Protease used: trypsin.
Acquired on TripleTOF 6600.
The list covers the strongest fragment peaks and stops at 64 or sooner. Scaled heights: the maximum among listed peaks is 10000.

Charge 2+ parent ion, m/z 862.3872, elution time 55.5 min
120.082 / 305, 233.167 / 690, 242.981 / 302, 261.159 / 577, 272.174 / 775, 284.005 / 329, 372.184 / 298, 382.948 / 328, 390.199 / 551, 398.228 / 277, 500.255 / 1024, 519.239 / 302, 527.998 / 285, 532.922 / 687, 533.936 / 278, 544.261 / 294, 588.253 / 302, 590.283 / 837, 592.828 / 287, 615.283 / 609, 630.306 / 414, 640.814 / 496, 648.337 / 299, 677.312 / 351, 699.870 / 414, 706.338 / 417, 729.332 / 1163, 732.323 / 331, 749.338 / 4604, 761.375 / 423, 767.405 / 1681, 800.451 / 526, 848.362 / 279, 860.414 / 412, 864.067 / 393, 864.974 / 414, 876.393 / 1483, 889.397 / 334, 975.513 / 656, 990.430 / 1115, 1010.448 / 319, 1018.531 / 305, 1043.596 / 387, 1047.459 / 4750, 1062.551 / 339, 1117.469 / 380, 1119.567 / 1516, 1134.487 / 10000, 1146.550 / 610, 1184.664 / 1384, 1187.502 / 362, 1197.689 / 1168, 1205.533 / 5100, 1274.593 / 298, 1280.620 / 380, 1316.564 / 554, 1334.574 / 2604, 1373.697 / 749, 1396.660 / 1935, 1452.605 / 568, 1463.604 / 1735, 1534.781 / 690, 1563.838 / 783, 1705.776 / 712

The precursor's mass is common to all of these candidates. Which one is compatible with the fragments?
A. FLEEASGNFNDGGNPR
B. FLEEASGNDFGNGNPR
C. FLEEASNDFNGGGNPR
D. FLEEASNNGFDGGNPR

Option A, FLEEASGNFNDGGNPR.

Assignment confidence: 99%
What each peak is:
120.082 → imm(F)
233.167 → a2
261.159 → b2
272.174 → y2
390.199 → b3
500.255 → y5
519.239 → b4
590.283 → b5
615.283 → y6
677.312 → b6
729.332 → y7
732.323 → y14++
848.362 → b8
876.393 → y8
990.430 → y9
1047.459 → y10
1117.469 → y11-NH3
1134.487 → y11
1187.502 → y12-H2O
1205.533 → y12
1316.564 → y13-H2O
1334.574 → y13
1452.605 → b14
1463.604 → y14